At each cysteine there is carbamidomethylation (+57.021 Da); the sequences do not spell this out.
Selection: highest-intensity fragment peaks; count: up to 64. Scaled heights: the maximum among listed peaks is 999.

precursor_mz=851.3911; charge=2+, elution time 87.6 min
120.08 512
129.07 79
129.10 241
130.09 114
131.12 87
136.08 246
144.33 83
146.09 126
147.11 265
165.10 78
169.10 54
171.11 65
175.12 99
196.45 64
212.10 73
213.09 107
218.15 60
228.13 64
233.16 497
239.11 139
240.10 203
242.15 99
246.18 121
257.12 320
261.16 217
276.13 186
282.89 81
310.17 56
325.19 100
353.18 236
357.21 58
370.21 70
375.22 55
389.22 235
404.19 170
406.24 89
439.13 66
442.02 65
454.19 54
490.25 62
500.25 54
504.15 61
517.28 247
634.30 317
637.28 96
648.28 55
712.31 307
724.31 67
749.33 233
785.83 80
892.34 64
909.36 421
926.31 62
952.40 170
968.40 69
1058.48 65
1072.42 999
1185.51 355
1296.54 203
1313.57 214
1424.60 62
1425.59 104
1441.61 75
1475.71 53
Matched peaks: y1+ +K 147.11, y2+ +V 246.18, y3+ +E 375.22, y4+ +D 490.25, y6+ +GS 634.30, y7+ +D 749.33, y8+ +C 909.36, y9+ +Y 1072.42, y10+ +I 1185.51, y11+ +Q 1313.57, y12+ +Q 1441.61, b2+ +LF 261.16, b3+ +Q 389.22, b4+ +Q 517.28, y1-H2O+ 129.10, y1-NH3+ 130.09, y3-H2O+ 357.21, y8-NH3+ 892.34, y11-NH3+ 1296.54, y11-H2O++ 648.28, y12-NH3+ 1424.60, y12-H2O++ 712.31, b4-NH3+ 500.25, a2+ 233.16, int. QI 242.15, int. QQ 257.12, int. FQ 276.13, int. QQI 370.21, int. FQQ 404.19, int. YCD 439.13, Imm-F 120.08, Imm-Y 136.08, y12-NH3+ isotope 1425.59
Match: LFQQIYCDGSDEVK
Confidence: very high
Alternative assignments: none close
Calculated monoisotopic mass: 1700.7716 Da | Mass error: -2.3 ppm | Cleavages seen: 11 of 13 | Protein: SGT1 homolog, MIS12 kinetochore complex assembly cochaperone (SUGT1, A0A671WQ40) | Organism: Sparus aurata

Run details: Species sampled: Sparus aurata. Sample conditions: material: skin mucus; treatment: repeated net-handling. Digestion enzyme: trypsin. MS instrument: Q Exactive.